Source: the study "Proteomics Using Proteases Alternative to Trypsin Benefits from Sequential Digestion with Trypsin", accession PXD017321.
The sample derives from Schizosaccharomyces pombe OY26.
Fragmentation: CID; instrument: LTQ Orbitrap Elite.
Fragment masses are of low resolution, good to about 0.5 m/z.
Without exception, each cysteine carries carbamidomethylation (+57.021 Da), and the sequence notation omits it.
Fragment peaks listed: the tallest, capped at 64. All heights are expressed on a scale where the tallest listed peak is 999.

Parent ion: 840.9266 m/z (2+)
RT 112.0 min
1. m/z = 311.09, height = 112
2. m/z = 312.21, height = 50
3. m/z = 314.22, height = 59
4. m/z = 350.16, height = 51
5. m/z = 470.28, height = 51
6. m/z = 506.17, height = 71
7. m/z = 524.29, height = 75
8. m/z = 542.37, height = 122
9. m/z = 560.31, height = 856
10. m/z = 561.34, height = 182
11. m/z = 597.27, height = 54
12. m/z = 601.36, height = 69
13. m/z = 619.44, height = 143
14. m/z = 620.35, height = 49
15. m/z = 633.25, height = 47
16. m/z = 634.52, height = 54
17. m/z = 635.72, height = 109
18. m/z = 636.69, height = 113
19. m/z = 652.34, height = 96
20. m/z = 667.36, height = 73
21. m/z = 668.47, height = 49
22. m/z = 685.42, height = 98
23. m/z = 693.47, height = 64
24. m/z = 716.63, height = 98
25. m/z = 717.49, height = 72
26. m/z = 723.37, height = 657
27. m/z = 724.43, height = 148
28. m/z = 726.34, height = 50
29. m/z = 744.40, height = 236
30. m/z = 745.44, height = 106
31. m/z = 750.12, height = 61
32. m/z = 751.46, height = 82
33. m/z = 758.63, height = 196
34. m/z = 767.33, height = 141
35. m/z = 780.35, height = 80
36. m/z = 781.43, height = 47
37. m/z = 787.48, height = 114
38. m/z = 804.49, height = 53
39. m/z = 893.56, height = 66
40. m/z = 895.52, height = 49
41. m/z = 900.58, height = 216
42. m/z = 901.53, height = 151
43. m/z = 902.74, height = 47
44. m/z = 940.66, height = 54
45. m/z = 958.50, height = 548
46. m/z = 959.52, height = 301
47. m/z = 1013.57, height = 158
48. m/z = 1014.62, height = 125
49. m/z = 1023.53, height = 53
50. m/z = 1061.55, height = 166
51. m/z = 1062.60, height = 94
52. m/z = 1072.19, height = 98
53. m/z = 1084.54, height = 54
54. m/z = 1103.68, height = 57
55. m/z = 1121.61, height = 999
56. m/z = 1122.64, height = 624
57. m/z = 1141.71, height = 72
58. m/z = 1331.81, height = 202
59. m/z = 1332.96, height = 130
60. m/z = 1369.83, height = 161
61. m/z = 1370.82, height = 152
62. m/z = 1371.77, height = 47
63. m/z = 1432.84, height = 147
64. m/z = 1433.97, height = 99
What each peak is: 1121.61: b9, 560.31: y5, 723.37: y6, 1122.64: b9 isotope, 958.50: b8, 959.52: b8 isotope, 744.40: b6, 1331.81: b11, 561.34: y5 isotope, 724.43: y6 isotope, 1432.84: b12, 1332.96: b11 isotope, 542.37: y5-H2O, 745.44: b6 isotope, 1433.97: b12 isotope, 1103.68: b9-H2O, 1084.54: y9, 940.66: b8-H2O, 597.27: b5, 350.16: y3, 726.34: b6-H2O
Candidates, best first:
* KFSYAFTLYPLTTE - 0.99
Modifications: none
Chemical formula: C82H117N15O23
Monoisotopic mass: 1679.8447 Da
Precursor error: -3.6 ppm
Cleavages seen: 6 of 13
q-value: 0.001
Protein: CWF19-like protein mug161 (mug161, Q10414)
Position in protein: 241-254
Order taken from the database: K1-A5, T7-L8, P10-L11, T13-E14